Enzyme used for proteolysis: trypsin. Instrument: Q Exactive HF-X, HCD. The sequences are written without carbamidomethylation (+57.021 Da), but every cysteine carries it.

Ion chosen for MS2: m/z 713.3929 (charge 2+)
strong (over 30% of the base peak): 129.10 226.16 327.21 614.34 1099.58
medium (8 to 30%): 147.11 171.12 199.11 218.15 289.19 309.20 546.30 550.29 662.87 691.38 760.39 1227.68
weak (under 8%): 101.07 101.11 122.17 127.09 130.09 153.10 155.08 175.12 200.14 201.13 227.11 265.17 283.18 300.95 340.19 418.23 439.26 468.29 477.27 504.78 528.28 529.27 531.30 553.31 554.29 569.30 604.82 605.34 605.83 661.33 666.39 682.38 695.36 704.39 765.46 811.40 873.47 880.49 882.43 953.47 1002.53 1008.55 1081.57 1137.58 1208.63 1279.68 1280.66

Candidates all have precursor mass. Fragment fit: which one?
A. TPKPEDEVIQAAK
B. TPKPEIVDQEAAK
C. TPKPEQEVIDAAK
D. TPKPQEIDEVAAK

TPKPEIVDQEAAK, choice B.

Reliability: 0.99
Interpreted peaks:
147.11 → y1 +K
218.15 → y2 +A
289.19 → y3 +A
418.23 → y4 +E
546.30 → y5 +Q
661.33 → y6 +D
760.39 → y7 +V
873.47 → y8 +I
1002.53 → y9 +E
1099.58 → y10 +P
550.29 → y10++
1227.68 → y11 +K
614.34 → y11++
662.87 → y12++ +P
199.11 → b2 +TP
327.21 → b3 +K
553.31 → b5 +PE
666.39 → b6 +I
765.46 → b7 +V
880.49 → b8 +D
1008.55 → b9 +Q
504.78 → b9++
1137.58 → b10 +E
569.30 → b10++
1208.63 → b11 +A
604.82 → b11++
1279.68 → b12 +A
129.10 → y1-H2O
130.09 → y1-NH3
200.14 → y2-H2O
201.13 → y2-NH3
528.28 → y5-H2O
529.27 → y5-NH3
1081.57 → y10-H2O
605.34 → y11-H2O++
605.83 → y11-NH3++
309.20 → b3-H2O
171.12 → a2
704.39 → precursor-H2O++
226.16 → int PK
227.11 → int PE
340.19 → int PEI
439.26 → int PEIV
468.29 → int KPEI
554.29 → int PEIVD
101.07 → imm Q
101.11 → imm K